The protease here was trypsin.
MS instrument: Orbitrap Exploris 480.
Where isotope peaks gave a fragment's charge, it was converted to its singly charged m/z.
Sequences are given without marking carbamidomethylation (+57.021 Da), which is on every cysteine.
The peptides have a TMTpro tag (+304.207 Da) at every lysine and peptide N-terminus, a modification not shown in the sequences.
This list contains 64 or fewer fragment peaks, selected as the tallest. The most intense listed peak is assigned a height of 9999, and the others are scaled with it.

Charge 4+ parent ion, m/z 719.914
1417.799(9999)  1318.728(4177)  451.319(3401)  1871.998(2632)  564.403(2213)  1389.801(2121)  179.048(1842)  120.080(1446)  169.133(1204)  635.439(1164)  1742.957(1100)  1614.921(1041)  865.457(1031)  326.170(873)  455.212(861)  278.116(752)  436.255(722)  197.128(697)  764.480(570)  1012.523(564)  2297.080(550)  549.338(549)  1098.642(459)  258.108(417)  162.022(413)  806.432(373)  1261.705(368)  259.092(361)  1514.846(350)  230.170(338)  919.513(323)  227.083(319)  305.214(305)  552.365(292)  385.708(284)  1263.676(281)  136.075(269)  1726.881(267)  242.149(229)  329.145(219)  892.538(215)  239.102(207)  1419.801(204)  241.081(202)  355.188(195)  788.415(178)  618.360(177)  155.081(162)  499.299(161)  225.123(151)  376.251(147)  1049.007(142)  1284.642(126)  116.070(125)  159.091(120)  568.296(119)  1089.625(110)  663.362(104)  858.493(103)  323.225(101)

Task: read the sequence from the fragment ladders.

Precursor m/z = 719.914, charge = 4+, neutral mass = 2875.627 Da.

y series, read from the C-terminus, starting from water plus a proton (19.018):
y1 451.319: +432.301 = K(+304.21)
y2 564.403: +113.084 = L/I
y3 635.439: +71.036 = A
y4 764.480: +129.041 = E
y5 892.538: +128.058 = Q
From the last y ion to the intact peptide (MH+): 1984.10 = unidentified residues

b ions, from the N-terminus, starting at a proton (1.007):
b1 436.255: +435.248 = M with the terminal +304.21
b ion 1098.642: +662.387 = unidentified residues
b ion 1261.705: +163.063 = Y
b ion 1318.728: +57.023 = G
b ion 1417.799: +99.071 = V
b ion 1514.846: +97.047 = P
b ion 1742.957: +228.111 = a mass that would fit D + L/I, or E + V, or M + P
b ion 1871.998: +129.041 = E

The complement of y 892.538 lies 113.11 from b 1871.998: L/I

These singly charged ions give only part of the sequence: M{662.387}YGVP{228.111}ELQEALK. Any L could be I.

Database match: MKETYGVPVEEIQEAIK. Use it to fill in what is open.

662.387: K[TMTpro]ET, 662.392 by calculation
228.111: VE, 228.111 by calculation
Whole peptide: calculated 2875.619 Da, measured 2875.627.

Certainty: 99%
Matched peaks: b7 1417.80; b6 1318.73; y1 451.32; b11 1872.00; y2 564.40; a7 1389.80; internal VP-CO 169.13; y3 635.44; b10 1742.96; internal PVE 326.17; internal PVEE 455.21; b1 436.26; internal VP 197.13; y4 764.48; b4 1098.64; internal QE 258.11; b5 1261.71; internal EE 259.09; b8 1514.85; whole tag 305.21; imm. Y 136.08; internal IQ 242.15; internal QEA 329.15; y5 892.54; internal EE-H2O 241.08; b3²⁺ 499.30; internal PVEEI 568.30